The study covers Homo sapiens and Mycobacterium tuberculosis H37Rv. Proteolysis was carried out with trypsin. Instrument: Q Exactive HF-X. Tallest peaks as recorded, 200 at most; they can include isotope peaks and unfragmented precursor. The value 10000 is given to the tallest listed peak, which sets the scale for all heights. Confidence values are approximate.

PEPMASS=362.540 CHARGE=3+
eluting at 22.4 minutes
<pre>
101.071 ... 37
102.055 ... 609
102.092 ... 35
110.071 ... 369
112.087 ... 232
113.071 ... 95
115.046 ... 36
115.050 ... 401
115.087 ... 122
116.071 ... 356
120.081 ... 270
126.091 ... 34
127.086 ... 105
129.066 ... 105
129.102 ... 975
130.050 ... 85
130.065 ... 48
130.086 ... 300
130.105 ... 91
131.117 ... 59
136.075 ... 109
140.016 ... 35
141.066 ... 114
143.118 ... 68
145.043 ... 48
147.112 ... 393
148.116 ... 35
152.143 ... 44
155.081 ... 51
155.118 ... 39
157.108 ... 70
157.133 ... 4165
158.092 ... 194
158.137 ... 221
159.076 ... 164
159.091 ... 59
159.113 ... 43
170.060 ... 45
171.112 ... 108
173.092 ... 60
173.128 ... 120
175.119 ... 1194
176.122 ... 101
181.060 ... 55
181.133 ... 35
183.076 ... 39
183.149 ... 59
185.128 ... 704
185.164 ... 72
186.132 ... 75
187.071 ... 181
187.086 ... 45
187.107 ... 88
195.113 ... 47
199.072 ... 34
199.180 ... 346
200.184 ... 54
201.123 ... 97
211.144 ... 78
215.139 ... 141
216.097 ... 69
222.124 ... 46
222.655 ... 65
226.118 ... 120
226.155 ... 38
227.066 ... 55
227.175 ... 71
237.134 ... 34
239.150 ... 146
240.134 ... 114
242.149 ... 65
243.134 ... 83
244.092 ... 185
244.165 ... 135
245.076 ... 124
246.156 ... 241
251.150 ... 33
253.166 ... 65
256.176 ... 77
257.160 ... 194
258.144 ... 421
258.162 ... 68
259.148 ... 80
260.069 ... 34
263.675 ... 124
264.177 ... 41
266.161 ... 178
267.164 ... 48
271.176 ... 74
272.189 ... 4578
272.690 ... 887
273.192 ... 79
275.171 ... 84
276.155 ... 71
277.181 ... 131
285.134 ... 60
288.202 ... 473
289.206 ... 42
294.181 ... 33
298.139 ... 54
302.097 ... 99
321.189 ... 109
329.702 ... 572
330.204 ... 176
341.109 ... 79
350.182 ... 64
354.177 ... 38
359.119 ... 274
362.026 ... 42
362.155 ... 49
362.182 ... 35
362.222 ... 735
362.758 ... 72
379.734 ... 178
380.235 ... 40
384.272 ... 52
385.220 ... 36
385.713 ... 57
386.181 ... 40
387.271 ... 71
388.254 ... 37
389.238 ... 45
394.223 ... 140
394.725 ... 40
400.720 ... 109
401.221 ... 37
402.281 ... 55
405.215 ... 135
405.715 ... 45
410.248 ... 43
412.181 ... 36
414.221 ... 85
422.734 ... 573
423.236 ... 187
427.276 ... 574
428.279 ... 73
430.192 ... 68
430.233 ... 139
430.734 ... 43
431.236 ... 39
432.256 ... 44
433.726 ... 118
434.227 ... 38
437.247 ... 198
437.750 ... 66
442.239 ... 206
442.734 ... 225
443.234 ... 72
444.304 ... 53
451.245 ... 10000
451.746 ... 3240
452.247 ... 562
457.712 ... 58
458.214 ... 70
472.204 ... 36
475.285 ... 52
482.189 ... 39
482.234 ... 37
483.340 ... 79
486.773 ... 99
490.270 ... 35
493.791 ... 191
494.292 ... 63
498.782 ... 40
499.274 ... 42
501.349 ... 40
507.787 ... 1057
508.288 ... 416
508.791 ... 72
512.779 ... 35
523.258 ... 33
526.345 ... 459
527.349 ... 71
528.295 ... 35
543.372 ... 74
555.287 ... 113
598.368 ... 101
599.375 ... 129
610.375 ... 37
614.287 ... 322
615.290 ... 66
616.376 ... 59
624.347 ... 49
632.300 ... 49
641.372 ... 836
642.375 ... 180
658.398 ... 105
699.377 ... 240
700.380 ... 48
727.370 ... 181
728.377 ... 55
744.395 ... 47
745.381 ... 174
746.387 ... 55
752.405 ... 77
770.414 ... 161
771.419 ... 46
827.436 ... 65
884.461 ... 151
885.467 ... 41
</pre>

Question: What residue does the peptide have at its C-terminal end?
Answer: Arginine [R].

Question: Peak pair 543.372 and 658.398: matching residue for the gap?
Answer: The gap equals 115.026 and corresponds to aspartate (D), which has a residue mass of 115.027.

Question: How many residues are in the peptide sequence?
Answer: A total of 9 residues.

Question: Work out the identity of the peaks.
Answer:
101.07: Q immonium
112.09: R-NH3 immonium
157.11: y1-H2O
158.09: y1-NH3
175.12: y1
176.12: y1 isotope
242.15: b2
263.68: y4-NH3++
264.18: y4-NH3++ isotope
271.18: y2-NH3
272.19: y4++
272.69: y4++ isotope
273.19: y4++ 2nd isotope
288.20: y2
289.21: y2 isotope
302.10: int. DAD
321.19: y5-NH3++
329.70: y5++
330.20: y5++ isotope
387.27: y3
414.22: y7-NH3++
422.73: y7++
423.24: y7++ isotope
442.24: int. ADRV
526.35: y4-NH3
527.35: y4-NH3 isotope
543.37: y4
641.37: y5-NH3
642.38: y5-NH3 isotope
658.40: y5
827.44: y7-NH3

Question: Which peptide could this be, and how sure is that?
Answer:
1. IQDADRVIR | fairly confident

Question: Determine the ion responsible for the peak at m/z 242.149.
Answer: The peak at m/z 242.149 is assigned to b2, which represents the first 2 residues (IQ), charge 1+.

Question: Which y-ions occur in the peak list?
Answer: y1, y2, y3, y4, y5 and y7.

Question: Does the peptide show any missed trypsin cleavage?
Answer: No cut occurred after R6, so the count is 1.

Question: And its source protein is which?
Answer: Envoplakin (EVPL, Q92817, Homo sapiens), residues 641 to 649.